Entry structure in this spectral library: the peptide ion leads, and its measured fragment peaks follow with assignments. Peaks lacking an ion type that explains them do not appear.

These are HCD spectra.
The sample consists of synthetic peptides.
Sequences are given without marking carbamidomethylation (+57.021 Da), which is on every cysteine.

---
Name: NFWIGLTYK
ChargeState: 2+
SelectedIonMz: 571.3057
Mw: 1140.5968
productMz: [120.0806,129.1018,130.0856,147.1127,159.0917,171.1118,234.1226,245.0941,310.1750,357.1921,411.2254,448.1942,581.3290,694.4150,880.4879]
i: [62.2,23.7,13.4,30.6,37.1,9.7,100.0,12.2,26.1,11.3,22.1,13.1,47.2,33.4,24.2]
ann: ["Imm-F","y1-H2O+","y1-NH3+","y1+","Imm-W","internal IG","a2+","b2-NH3+","y2+","internal WIG","y3+","b3+","y5+","y6+","y7+"]
Confidence: almost certain

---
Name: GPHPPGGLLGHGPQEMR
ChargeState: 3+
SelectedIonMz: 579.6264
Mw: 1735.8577
productMz: [110.0713,175.1187,274.1293,292.1398,306.1575,389.1939,427.7004,456.2090,482.5824,510.7734,528.2686,539.2780,573.6241,573.9549,589.2964,660.3121,674.8395,713.3760,714.3693,716.3594,717.3362,723.3694,791.9001,826.4482,883.4787,911.4158]
i: [9.6,2.7,11.8,26.4,5.9,2.3,7.3,3.5,11.9,7.8,34.7,6.4,5.4,9.3,3.3,5.6,15.8,2.5,2.8,7.9,14.9,100.0,6.0,1.9,5.2,4.3]
ann: ["Imm-H","y1+","b3-H2O+","b3+","y2+","b4+","y7++","y8++","y14+++","b11++","y15+++","b12++","precursor-H2O+++","precursor-NH3+++","y11-NH3++","y5+","y13++","b8+","y14-H2O++","b15++","y6+","y14++","y15++","b9+","b10+","y8+"]
Confidence: almost certain

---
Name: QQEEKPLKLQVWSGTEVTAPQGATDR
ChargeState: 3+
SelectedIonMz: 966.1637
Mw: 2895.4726
productMz: [101.0702,129.0659,158.0918,159.0918,169.0967,175.1187,183.1484,211.1427,226.1182,228.1321,239.1149,240.0980,242.1489,257.1237,283.1375,290.1446,339.2394,354.1752,368.1556,369.1397,373.1785,497.2002,519.2515,625.2880,630.2859,679.4518,727.3371,744.3606,815.4012,916.4509,1015.5136,1144.5536,1302.6246,1389.6591,1575.7290]
i: [17.9,39.9,12.4,32.7,12.9,96.2,21.7,23.9,40.8,14.0,38.7,71.0,32.6,16.3,13.9,15.9,39.3,18.2,29.1,24.1,11.3,26.7,31.3,17.9,11.0,15.7,34.8,100.0,50.2,80.5,50.0,23.1,29.6,42.9,23.4]
ann: ["a1+","internal GA","y1-NH3+","Imm-W","internal AP","y1+","internal PL-CO","internal PL","internal PQ","internal QV","b2-H2O+","b2-NH3+","internal LQ","b2+","internal PQG","y2+","internal KPL","internal APQG","b3-H2O+","b3-NH3+","y3-H2O+","b4-H2O+","y5+","b5-H2O+","y6-NH3+","internal PLKLQV","y7-NH3+","y7+","y8+","y9+","y10+","y11+","y13+","y14+","y15+"]
Confidence: almost certain

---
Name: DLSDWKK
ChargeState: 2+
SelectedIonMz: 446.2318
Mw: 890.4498
productMz: [129.1024,130.0864,147.1129,159.0914,201.1233,229.1183,275.2077,315.1796,316.1501,323.1718,332.1766,379.7138,388.7185,389.1478,413.1652,431.1764,437.2267,461.2867,576.3142,589.2584,617.2546,645.3340,663.3461]
i: [3.1,1.8,6.9,1.1,92.4,35.0,2.7,2.4,3.7,1.7,7.9,1.9,33.4,1.4,1.5,4.4,30.3,12.3,10.1,1.7,2.5,3.5,100.0]
ann: ["y1-H2O+","y1-NH3+","y1+","Imm-W","a2+","b2+","y2+","internal WK","b3+","y5-H2O++","y5++","y6-H2O++","y6++","internal SDW","b4-H2O+","b4+","precursor-H2O++","y3+","y4+","a5+","b5+","y5-H2O+","y5+"]
Confidence: almost certain

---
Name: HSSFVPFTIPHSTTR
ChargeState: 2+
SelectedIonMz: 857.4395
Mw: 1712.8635
productMz: [110.0712,158.0934,175.1184,225.0968,294.1201,441.1836,459.1977,530.2743,558.2667,698.3605,1156.6090,1255.6996,1489.7654,1576.8229]
i: [31.2,6.7,14.3,28.0,7.5,7.7,9.6,22.1,32.0,22.2,100.0,6.6,13.5,7.4]
ann: ["Imm-H","y1-NH3+","y1+","b2+","b3-H2O+","b4-H2O+","b4+","y9++","b5+","y6+","y10+","y11+","y13+","y14+"]
Confidence: almost certain

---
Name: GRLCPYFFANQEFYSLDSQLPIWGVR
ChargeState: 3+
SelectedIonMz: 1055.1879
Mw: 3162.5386
productMz: [120.0808,136.0757,175.1187,233.1278,243.1084,258.1091,261.1231,316.1491,331.2081,372.1519,405.1742,408.1909,479.2118,487.2439,517.2872,521.2529,613.7884,626.2951,630.3705,677.8223,710.3994,727.4247,733.8278,742.3424,747.3608,807.3689,815.8732,840.5092,866.4357,894.4282,897.4127,932.4159,940.9271,968.5651,997.4601,1013.4951,1041.4990,1084.5344,1112.5330,1153.6031,1170.6259,1226.5796,1283.7131,1352.7213,1370.7410,1483.6826,1533.8110,1630.7473,1680.8741,1793.7927]
i: [10.4,5.9,10.7,3.6,4.6,3.9,4.6,2.5,18.9,3.8,2.4,4.0,2.9,11.9,17.0,2.6,2.7,3.8,3.1,7.2,2.8,100.0,5.4,13.5,8.1,2.6,6.0,29.8,3.5,14.5,3.2,3.0,2.5,10.6,2.6,3.3,10.6,2.8,12.7,2.8,36.0,8.2,11.7,2.4,22.6,9.3,9.6,4.5,4.2,2.4]
ann: ["Imm-F","Imm-Y","y1+","internal PY-CO","internal NQ","internal QE","internal PY","internal SLD","y3+","internal NQE","internal QEF","internal PYF","internal YSLD","b4+","y4+","b8++","b10++","internal PYFFA","y5+","b11++","y6-NH3+","y6+","b12-NH3++","b12++","b6+","b13-NH3++","b13++","y7+","a7+","b7+","b14++","b15-NH3++","b15++","y8+","b16++","a8+","b8+","a9+","b9+","y10-NH3+","y10+","b10+","y11+","y12-H2O+","y12+","b12+","y13+","b13+","y14+","b14+"]
Confidence: almost certain